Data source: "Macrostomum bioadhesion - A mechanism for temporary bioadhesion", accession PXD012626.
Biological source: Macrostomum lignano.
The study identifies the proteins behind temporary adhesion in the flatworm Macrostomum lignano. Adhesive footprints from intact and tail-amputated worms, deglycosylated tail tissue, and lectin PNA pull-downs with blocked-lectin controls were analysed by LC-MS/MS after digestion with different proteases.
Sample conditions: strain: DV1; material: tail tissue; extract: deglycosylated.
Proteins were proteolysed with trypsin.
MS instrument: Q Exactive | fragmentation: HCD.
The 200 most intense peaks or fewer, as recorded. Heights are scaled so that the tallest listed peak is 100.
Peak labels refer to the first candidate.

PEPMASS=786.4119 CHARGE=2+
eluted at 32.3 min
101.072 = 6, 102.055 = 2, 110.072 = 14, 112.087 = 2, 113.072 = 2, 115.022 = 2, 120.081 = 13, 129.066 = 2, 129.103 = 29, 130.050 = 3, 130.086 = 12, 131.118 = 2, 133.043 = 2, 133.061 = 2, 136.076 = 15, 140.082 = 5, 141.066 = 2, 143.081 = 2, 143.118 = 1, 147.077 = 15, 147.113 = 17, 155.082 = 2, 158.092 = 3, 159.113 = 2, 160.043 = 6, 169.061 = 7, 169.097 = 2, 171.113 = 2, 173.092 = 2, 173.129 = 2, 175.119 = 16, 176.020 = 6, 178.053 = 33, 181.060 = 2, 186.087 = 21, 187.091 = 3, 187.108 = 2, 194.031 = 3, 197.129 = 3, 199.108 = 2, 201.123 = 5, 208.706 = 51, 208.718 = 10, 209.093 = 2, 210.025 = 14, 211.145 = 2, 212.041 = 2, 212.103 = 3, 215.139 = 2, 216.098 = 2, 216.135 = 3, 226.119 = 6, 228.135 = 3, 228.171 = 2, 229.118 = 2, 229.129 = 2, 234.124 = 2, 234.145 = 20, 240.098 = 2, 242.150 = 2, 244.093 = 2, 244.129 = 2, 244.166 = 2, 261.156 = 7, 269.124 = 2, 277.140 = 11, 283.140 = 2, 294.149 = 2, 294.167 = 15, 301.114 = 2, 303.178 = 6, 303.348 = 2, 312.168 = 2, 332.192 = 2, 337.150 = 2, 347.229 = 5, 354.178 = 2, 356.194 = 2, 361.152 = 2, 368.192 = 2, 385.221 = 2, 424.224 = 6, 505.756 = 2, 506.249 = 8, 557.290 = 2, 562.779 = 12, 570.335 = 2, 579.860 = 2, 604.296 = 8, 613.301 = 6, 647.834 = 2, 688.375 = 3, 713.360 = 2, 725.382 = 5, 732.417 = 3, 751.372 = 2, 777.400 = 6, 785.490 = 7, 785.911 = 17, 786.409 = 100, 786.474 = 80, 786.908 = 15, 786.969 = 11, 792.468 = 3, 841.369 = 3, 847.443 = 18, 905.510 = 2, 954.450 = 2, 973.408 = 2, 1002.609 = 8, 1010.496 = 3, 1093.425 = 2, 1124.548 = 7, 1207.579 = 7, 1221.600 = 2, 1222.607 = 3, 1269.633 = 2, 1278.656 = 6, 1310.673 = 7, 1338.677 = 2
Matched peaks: 147.113 is y1 +K, 234.145 is y2 +S, 347.229 is y3 +L, 725.382 is y6 +YNT, 1278.656 is y11, 294.167 is b2 +HR, 506.249 is b4 +PD, 732.417 is b6 +LI, 847.443 is b7 +D, 424.224 is b7^2+, 1010.496 is b8 +Y, 505.756 is b8^2+, 1124.548 is b9 +N, 562.779 is b9^2+, 613.301 is b10^2+ +T, 1338.677 is b11 +L, 713.360 is b12^2+ +S, 129.103 is y1-18, 130.086 is y1-17, 216.135 is y2-18, 277.140 is b2-17, 1207.579 is b10-18, 604.296 is b10-18^2+, 777.400 is parent-18^2+, 786.409 is parent^2+, 110.072 is immonium H, 112.087 is immonium R-17, 136.076 is immonium Y, 786.908 is parent^2+ isotope
Best hit: HRPDLIDYNTLSK (almost certain)
Precursor error: -0.7 ppm; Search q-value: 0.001; Neutral mass: 1570.809 Da